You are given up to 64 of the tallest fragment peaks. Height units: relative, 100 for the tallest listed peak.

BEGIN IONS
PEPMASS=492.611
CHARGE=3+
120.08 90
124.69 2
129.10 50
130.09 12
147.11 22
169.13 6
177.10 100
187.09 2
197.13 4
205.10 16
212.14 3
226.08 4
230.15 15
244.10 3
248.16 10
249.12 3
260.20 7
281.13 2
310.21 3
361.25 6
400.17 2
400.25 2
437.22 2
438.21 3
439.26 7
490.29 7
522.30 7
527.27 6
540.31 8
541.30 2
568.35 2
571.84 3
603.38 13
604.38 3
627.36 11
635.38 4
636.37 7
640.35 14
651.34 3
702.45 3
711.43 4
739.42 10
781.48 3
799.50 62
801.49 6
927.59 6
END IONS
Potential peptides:
* GFENTKPVLETIK [99%]
Calculated mass: 1474.8031 Da; Matched intensity: 85%; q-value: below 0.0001; Neutral mass: 1474.811 Da; Residues whose order the peaks leave open: G1-F2, N4-T5
Identified fragments: 120.08 (immonium F), 129.10 (y1-18), 130.09 (y1-17), 147.11 (y1), 169.13 (PV-28 internal), 177.10 (a2), 187.09 (b2-18), 197.13 (PV internal), 205.10 (b2), 212.14 (TK-18 internal), 226.08 (EN-18 internal), 230.15 (TK internal), 244.10 (EN internal), 260.20 (y2), 310.21 (PVL internal), 361.25 (y3), 400.25 (y7^2), 439.26 (PVLE internal), 490.29 (y4), 540.31 (PVLET internal), 571.84 (y10^2), 603.38 (y5), 627.36 (y11-18^2), 636.37 (y11^2), 702.45 (y6), 781.48 (y7-18), 799.50 (y7), 927.59 (y8)

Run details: The sample was taken from Arabidopsis thaliana. Conditions of this sample: strain: Col-0; genotype: wild type; material: seedlings (cotyledons); treatment: lincomycin; time: 6 days after sowing; extract: soluble protein fraction. Digestion enzyme: trypsin. Instrument | Q Exactive.